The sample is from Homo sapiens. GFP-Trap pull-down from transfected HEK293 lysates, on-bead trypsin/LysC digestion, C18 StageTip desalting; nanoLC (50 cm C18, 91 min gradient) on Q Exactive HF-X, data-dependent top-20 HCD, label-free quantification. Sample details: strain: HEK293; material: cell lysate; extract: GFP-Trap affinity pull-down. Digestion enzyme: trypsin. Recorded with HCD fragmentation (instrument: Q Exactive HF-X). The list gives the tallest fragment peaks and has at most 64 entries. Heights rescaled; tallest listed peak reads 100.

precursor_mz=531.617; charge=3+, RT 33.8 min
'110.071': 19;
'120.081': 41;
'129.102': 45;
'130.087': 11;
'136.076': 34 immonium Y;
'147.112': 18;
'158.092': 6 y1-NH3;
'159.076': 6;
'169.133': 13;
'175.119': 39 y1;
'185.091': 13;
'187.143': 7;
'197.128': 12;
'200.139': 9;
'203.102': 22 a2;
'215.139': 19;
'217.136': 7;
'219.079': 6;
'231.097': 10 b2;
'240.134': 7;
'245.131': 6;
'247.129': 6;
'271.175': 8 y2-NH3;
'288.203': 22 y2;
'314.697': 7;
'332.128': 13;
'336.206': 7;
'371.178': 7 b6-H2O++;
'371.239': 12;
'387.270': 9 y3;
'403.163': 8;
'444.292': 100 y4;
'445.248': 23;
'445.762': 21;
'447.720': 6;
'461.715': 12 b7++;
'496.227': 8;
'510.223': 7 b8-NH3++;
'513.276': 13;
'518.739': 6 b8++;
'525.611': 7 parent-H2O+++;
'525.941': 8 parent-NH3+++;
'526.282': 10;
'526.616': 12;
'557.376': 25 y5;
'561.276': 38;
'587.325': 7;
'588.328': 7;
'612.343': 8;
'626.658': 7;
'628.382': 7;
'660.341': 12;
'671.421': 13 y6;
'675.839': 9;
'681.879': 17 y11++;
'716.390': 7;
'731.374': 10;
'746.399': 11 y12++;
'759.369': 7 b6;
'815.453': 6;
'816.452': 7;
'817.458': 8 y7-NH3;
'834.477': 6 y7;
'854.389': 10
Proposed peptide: TEDRKEYNIGVLR
Match probability: 0.99
PTMs: none; Share of listed intensity explained: 42%; Bond coverage: 9 of 12; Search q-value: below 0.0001